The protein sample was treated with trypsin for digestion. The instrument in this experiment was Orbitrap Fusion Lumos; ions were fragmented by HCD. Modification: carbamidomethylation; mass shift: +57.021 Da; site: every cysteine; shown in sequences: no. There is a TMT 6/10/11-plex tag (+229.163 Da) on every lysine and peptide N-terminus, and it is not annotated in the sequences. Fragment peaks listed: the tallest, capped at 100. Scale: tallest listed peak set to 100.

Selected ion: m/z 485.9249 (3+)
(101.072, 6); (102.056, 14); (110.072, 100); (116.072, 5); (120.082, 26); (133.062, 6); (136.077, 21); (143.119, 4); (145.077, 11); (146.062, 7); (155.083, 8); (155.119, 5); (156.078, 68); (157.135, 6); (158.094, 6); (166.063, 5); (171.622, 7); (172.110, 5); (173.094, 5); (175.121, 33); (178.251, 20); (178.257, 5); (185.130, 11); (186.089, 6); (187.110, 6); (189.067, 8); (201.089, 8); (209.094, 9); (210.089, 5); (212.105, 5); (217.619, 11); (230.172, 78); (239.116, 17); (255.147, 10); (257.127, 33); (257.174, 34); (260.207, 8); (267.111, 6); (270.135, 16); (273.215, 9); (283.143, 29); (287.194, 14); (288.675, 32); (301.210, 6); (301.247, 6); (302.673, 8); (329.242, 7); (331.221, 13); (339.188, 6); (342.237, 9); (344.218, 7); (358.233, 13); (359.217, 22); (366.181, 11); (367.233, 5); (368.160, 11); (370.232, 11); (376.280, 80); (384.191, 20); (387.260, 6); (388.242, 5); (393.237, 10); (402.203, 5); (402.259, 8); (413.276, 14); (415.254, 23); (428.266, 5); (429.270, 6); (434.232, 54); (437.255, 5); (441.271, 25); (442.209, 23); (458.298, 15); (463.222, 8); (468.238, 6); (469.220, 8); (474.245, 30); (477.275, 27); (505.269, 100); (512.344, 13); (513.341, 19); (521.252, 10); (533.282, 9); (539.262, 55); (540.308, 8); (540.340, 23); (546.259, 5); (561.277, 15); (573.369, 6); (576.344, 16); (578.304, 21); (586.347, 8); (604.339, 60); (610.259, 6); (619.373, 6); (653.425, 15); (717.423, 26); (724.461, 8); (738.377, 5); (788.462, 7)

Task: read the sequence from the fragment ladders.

Given a precursor m/z of 485.9249 and a charge of 3+, the neutral mass equals 1454.753 Da.

y series, read from the C-terminus, beginning at water plus a proton (19.018):
y1 156.078: +137.060 = H
y2 257.127: +101.049 = T
y4 442.209: +185.082 = a gap that could be A + N, or G + Q
y5 539.262: +97.053 = P
From the final y ion to the whole peptide (MH+): 916.50 = an unresolved gap

Reading from the N-terminal end, the b series starts at a proton (1.007):
b1 287.194: +286.187 = G with the terminal +229.16
b2 434.232: +147.038 = M(+15.99)
b3 505.269: +71.037 = A
b4 604.339: +99.070 = V
b5 717.423: +113.084 = L/I
b6 788.462: +71.039 = A

The complement of y 539.262 lies 129.04 from b 788.462: E

Partial sequence: GM[Oxidation]AVLAEP(185.082 Da)TH. L stands for leucine or isoleucine, which have the same mass.

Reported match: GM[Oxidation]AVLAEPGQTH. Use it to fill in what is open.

185.082 Da is GQ, whose residues add up to 185.080.
Total: 1454.739 Da calculated, 1454.753 Da from the precursor.

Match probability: 0.99
Peak assignments:
  101.072 imm Q
  102.056 imm E
  110.072 imm H
  156.078 y1
  230.172 whole tag
  239.116 y2-H2O
  257.127 y2
  270.135 y5^2
  283.143 int PGQ
  287.194 b1
  368.160 y3-NH3
  370.232 b2-CH4SO
  384.191 int PGQT
  434.232 b2
  441.271 b3-CH4SO
  442.209 y4
  477.275 a3
  505.269 b3
  521.252 y5-H2O
  539.262 y5
  540.340 b4-CH4SO
  576.344 a4
  604.339 b4
  653.425 b5-CH4SO
  717.423 b5
  724.461 b6-CH4SO
  788.462 b6